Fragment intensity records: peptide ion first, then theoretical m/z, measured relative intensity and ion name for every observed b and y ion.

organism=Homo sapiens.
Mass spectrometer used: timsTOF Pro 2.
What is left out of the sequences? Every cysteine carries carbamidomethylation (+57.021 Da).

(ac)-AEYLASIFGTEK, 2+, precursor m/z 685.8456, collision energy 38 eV
243.10[11] b2
276.16[4] y2
377.20[13] y3
406.16[45] b3
434.22[6] y4
519.24[22] b4
581.29[29] y5
590.28[6] b5
677.31[3] b6
694.38[22] y6
781.41[46] y7
790.40[4] b7
852.45[100] y8
937.47[2] b8
965.53[38] y9
1128.59[6] y10
1257.64[2] y11

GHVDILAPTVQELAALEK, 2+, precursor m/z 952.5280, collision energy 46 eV
294.16[28] b3
389.24[10] y3
409.18[16] b4
460.28[20] y4
522.27[55] b5
531.31[2] y5
635.35[50] b6
644.40[12] y6
706.39[100] b7
773.44[10] y7
803.44[20] b8
901.50[16] y8
904.49[13] b9
1000.57[10] y9
1003.56[24] b10
1101.61[17] y10
1131.62[12] b11
1198.67[47] y11
1260.66[12] b12
1269.70[24] y12
1373.74[11] b13
1382.79[22] y13
1610.90[9] y15

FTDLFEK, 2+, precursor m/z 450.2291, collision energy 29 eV
249.12[7] b2
276.16[21] y2
364.15[7] b3
423.22[12] y3
477.23[6] b4
536.31[23] y4
651.33[47] y5
752.38[100] y6

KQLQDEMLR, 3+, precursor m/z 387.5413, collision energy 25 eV
257.16[23] b2
288.20[100] y2
332.16[28] y5++
370.24[41] b3
419.24[42] y3
498.30[31] b4
548.29[47] y4
613.33[51] b5
663.31[32] y5
742.37[27] b6
791.37[13] y6
873.41[12] b7

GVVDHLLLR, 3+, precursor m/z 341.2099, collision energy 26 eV
401.29[98] y3
514.37[60] y4
651.43[79] y5
766.46[100] y6
865.53[22] y7

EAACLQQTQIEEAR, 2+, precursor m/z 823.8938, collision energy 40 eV
246.16[81] y2
375.20[26] y3
432.15[72] b4
545.24[95] b5
617.33[84] y5
673.30[63] b6
745.38[100] y6
846.43[64] y7
974.49[77] y8
1102.55[21] y9
1215.63[64] y10

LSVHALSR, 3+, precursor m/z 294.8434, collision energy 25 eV
262.15[100] y2
292.17[51] y5++
300.19[59] b3
375.24[22] y3
446.27[99] y4
583.33[65] y5